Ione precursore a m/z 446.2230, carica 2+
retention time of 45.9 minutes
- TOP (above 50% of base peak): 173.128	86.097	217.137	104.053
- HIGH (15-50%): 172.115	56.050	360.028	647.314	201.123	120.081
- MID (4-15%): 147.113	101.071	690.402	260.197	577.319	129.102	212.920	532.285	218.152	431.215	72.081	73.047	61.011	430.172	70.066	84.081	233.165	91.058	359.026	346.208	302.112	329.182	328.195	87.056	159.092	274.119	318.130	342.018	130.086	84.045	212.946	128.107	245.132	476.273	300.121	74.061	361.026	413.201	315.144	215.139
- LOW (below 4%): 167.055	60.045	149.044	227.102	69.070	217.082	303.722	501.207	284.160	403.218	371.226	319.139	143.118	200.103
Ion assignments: y_1 (147.113), y_2 (218.152), y_3 (346.208), y_4 (532.285), y_5 (647.314), b_2 (245.132), y_1-18 (129.102), y_1-17 (130.086), y_2-17 (201.123), y_3-18 (328.195), y_3-17 (329.182), a_2 (217.137), int DWQ (430.172), int DWQA (501.207), immonium Q-17 (84.045), immonium K-17 (84.081), immonium L/I (86.097), immonium Q (101.071), immonium M (104.053), immonium W (159.092)
Proposed sequence: MIDWQAK
Posterior probability: 0.99
Molecular formula: C40H62N10O11S
Mass error: -0.6 ppm
Bonds covered: 5 of 6
Protein's organism: Fructobacillus tropaeoli
Neutral mass: 890.431 Da

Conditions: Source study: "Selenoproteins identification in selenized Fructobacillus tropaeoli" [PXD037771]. Organism: Fructobacillus tropaeoli. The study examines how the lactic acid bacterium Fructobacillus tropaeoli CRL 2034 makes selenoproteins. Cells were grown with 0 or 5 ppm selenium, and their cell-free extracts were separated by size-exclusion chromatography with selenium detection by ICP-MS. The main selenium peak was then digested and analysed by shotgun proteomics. Sample details: strain: CRL 2034; material: cell-free extract; medium: MRSf; time: 24 h growth; extract: size-exclusion chromatography selenium peak fraction, trypsin digest. Proteins were digested with trypsin. Instrument = Q Exactive HF; fragmentation = HCD.